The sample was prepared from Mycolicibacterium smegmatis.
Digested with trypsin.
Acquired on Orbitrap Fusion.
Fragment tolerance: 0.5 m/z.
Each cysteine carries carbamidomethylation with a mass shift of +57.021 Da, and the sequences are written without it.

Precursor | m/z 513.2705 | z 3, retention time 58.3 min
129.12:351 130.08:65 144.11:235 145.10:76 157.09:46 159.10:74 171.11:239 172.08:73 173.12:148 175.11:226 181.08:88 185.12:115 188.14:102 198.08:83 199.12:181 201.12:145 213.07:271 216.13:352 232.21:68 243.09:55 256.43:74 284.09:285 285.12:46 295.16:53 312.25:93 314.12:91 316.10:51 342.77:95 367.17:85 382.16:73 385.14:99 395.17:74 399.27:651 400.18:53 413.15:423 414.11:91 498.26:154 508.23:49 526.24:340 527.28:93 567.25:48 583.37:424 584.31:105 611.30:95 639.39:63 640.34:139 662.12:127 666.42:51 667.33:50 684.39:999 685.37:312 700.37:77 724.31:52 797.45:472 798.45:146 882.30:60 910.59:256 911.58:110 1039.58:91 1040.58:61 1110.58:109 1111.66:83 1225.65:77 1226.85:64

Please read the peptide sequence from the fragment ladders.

The neutral mass of the precursor (m/z 513.2705, 3+) is 1536.790 Da.

y series, C-terminal end first, starting from the mass of water plus a proton (19.018):
y1 175.11: +156.09 = R
y2 312.25: +137.14 = H
y3 399.27: +87.02 = S
y5 583.37: +184.10 = possibly A + L/I, or P + S (order not shown)
y6 684.39: +101.02 = T
y7 797.45: +113.06 = L/I
y8 910.59: +113.14 = L/I
y9 1039.58: +128.99 = E
y10 1110.58: +71.00 = A
y11 1225.65: +115.07 = D
From the final y ion to the full peptide (MH+): 312.15 = tentatively R + R

From these steps alone: <312.15>DAELLT<184.10>SHR. Mass does not tell L from I, so L stands for either.

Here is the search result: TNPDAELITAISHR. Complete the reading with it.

TNP accounts for the 312.15 gap (calc. 312.143).
AI accounts for the 184.10 gap (calc. 184.121).
The whole peptide comes to 1536.790 Da, against 1536.790 measured.

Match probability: 99%
Ions assigned: 684.39 y6, 399.27 y3, 797.45 y7, 583.37 y5, 216.13 b2, 685.37 y6 iso1, 910.59 y8, 175.11 y1, 199.12 b2-NH3, 798.45 y7 iso1, 662.12 y12++, 911.58 y8 iso1, 1110.58 y10, 584.31 y5 iso1, 188.14 a2, 611.30 b6-NH3, 342.77 y6++, 312.25 y2, 1039.58 y9, 1111.66 y10 iso1, 198.08 b2-H2O, 1225.65 y11, 382.16 y3-NH3, 1226.85 y11 iso1, 1040.58 y9 iso1, 724.31 b7-NH3, 666.42 y6-H2O